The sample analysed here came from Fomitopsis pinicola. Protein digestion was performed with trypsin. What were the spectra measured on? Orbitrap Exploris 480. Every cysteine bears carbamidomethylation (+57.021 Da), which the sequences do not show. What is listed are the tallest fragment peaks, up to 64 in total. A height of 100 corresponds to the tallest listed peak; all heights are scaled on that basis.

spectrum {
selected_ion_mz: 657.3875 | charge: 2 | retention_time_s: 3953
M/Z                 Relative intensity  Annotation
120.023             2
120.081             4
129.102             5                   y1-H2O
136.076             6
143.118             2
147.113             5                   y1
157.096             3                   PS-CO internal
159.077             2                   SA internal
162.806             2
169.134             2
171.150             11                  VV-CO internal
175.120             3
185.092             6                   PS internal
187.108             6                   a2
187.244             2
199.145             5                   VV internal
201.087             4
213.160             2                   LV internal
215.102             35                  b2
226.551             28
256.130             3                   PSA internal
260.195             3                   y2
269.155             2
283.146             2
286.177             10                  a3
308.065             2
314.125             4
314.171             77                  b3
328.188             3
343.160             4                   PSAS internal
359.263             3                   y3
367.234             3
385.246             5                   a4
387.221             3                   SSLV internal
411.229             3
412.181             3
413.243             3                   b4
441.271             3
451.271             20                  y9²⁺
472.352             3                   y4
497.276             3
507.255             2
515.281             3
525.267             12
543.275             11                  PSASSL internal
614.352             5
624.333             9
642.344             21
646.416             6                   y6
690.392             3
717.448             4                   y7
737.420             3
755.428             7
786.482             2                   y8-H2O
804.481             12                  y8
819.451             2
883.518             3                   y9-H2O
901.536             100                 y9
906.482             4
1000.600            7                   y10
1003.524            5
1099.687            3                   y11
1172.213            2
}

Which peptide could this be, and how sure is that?
VDVVPSASSLVIK
Est. probability: 99%
Competing matches: n/a

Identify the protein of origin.
60S ribosomal protein L12 (DAEQUDRAFT_707641, A0A165RLF8, Daedalea quercina), residues 71 to 83 (shared; other genes: 1).

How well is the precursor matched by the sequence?
Theoretical m/z 657.3874; mass error +0.2 ppm.

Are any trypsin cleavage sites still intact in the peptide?
None.